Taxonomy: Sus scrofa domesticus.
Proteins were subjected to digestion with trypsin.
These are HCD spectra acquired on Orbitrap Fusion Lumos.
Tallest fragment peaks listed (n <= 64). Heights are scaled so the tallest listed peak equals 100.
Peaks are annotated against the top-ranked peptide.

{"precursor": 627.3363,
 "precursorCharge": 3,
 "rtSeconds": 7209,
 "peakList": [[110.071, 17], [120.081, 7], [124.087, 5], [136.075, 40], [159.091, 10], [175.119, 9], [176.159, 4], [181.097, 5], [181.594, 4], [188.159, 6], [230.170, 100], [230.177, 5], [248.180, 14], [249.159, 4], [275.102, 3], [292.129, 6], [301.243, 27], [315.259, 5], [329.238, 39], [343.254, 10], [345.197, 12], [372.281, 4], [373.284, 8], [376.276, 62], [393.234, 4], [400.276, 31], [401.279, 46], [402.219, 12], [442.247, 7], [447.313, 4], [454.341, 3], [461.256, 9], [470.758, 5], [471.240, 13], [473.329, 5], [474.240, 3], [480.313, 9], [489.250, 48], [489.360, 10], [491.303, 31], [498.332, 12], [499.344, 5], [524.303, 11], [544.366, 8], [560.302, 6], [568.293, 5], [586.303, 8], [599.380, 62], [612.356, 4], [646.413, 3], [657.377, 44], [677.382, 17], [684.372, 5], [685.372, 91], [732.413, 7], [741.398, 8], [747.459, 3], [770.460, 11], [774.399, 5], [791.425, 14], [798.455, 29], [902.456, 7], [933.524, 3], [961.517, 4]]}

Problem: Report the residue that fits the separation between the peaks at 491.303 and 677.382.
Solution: Peak-to-peak difference 186.079; matches tryptophan (W), residue mass 186.079.

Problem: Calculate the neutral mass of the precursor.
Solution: In daltons, 1878.987, from (m/z − 1.00728) × 3.

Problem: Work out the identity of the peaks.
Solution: 376.276 -> y1 +K[TMT6plex], 491.303 -> y2 +D, 677.382 -> y3 +W, 791.425 -> y4 +N, 345.197 -> b1 +[TMT6plex]-D, 402.219 -> b2 +G, 489.250 -> b3 +S, 586.303 -> b4 +P, 685.372 -> b5 +V, 798.455 -> b6 +I, 961.517 -> b7 +Y, 774.399 -> y4-NH3, 902.456 -> y5-NH3, 471.240 -> b3-H2O, 568.293 -> b4-H2O, 461.256 -> a3, 657.377 -> a5, 770.460 -> a6, 933.524 -> a7, 292.129 -> int(YQ), 136.075 -> imm Y, 159.091 -> imm W, 230.170 -> whole tag

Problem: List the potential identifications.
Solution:
1) [TMT6plex]-DGSPVIYQNWDK[TMT6plex] [very high, 99%]

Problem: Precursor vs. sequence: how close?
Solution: Theoretical m/z = 627.3367, thus error = -0.6 ppm.

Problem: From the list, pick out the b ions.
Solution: b1, b2, b3, b4, b5, b6 and b7.